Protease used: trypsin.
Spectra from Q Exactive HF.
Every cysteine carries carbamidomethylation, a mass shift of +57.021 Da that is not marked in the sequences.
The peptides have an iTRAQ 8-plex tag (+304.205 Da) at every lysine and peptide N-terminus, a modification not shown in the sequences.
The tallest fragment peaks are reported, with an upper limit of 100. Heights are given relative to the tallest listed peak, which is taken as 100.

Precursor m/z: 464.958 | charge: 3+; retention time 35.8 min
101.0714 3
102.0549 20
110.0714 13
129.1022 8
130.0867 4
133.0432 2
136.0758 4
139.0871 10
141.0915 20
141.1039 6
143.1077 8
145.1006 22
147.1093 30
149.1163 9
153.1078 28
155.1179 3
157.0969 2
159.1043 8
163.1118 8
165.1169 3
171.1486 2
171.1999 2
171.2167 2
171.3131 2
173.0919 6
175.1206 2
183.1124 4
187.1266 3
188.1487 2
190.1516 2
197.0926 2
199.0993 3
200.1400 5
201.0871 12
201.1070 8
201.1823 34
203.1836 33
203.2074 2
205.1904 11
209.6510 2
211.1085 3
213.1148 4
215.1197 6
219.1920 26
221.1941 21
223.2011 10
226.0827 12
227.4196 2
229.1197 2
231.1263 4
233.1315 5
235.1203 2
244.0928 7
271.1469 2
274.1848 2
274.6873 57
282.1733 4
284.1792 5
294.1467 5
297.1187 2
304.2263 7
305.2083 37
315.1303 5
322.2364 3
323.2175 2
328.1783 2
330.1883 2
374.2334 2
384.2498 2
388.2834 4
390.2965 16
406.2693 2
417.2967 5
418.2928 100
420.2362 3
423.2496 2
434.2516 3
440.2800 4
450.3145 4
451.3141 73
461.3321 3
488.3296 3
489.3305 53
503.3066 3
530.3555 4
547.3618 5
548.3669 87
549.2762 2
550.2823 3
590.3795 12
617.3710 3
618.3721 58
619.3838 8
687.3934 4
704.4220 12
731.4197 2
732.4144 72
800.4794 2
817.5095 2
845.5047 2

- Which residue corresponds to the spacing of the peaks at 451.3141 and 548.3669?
  They sit 97.0528 apart, and that matches proline (P) (residue mass 97.0528).

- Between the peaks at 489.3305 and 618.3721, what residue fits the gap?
  The step is 129.0416; glutamate (E) has residue mass 129.0426 and matches it.

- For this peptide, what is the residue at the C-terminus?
  K, lysine.

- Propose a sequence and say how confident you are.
  IAENLPK (98%)

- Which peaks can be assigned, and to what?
  451.3141 = y1+, 548.3669 = y2+, 274.6873 = y2++, 418.2928 = b1+, 489.3305 = b2+, 618.3721 = b3+, 732.4144 = b4+, 845.5047 = b5+, 530.3555 = y2-H2O+, 390.2965 = a1+, 461.3321 = a2+, 590.3795 = a3+, 704.4220 = a4+, 173.0919 = int. AE-CO, 201.0871 = int. AE, 226.0827 = int. EN-H2O, 244.0928 = int. EN, 297.1187 = int. AEN-H2O, 315.1303 = int. AEN, 102.0549 = imm. E, 305.2083 = intact tag

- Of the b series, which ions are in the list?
  b1, b2, b3, b4 and b5.

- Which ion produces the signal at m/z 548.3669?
  The identity of the m/z 548.3669 peak is y2+: the last 2 residues (PK), charge 1+.

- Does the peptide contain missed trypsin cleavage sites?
  Zero missed sites.